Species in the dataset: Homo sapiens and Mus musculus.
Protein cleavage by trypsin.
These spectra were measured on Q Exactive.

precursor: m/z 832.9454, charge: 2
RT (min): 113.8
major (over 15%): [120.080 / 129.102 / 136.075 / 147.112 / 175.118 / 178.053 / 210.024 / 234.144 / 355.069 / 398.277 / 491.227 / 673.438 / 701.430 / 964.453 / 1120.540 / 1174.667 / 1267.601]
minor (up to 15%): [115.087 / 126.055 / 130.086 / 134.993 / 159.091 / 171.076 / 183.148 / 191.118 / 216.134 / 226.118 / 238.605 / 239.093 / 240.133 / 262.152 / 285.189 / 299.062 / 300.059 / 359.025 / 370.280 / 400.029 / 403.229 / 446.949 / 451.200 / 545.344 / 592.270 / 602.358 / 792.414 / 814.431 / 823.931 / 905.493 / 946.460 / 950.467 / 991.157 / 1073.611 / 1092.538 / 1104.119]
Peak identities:
y1	147.112
y2	234.144
y5	491.227
y6	592.270
y10	964.453
y12	1120.540
y13	1267.601
b3	285.189
b4	398.277
b5	545.344
b6	602.358
b7	701.430
b11	1073.611
b12	1174.667
y1-H2O	129.102
y1-NH3	130.086
y2-H2O	216.134
y10-H2O	946.460
a4	370.280
a7	673.438
precursor-H2O++	823.931
int. PGA	226.118
immonium F	120.080
Potential peptides:
  KGVLFGVPGAFTPGCSK [confident, 99%]
Modifications: none
Precursor error: +0.4 ppm
Intensity explained: 64%
Bonds covered: 9 of 16
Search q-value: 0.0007
Neutral mass: 1663.876 Da
Residues the ladder does not order: K1-V3, P8-F11, P13-C15